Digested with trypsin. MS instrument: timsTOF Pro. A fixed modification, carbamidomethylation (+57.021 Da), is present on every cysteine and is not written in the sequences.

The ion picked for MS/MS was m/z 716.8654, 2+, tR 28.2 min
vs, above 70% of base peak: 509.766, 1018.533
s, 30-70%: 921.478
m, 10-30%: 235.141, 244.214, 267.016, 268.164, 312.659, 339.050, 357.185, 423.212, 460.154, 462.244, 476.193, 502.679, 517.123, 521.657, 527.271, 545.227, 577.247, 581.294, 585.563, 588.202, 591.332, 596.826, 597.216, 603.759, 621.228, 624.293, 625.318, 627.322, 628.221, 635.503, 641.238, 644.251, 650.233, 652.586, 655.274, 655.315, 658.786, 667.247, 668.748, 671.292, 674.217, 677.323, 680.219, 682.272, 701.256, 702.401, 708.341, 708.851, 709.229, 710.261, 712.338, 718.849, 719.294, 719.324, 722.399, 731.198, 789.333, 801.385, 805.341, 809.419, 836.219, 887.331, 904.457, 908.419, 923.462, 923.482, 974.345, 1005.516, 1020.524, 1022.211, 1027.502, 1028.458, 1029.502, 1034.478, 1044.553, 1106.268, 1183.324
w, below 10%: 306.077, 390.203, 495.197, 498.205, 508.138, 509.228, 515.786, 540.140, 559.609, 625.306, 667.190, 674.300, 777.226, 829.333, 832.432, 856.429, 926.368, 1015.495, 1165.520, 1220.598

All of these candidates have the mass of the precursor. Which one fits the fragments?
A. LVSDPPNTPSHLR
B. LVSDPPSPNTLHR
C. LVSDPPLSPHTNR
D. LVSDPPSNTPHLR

(C)

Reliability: high, 90%
Matched peaks:
y9++ 509.766
y9 1018.533
y8 921.478
b8 809.419
y4 527.271
b7 722.399
y8-NH3 904.457
y11 1220.598
y3 390.203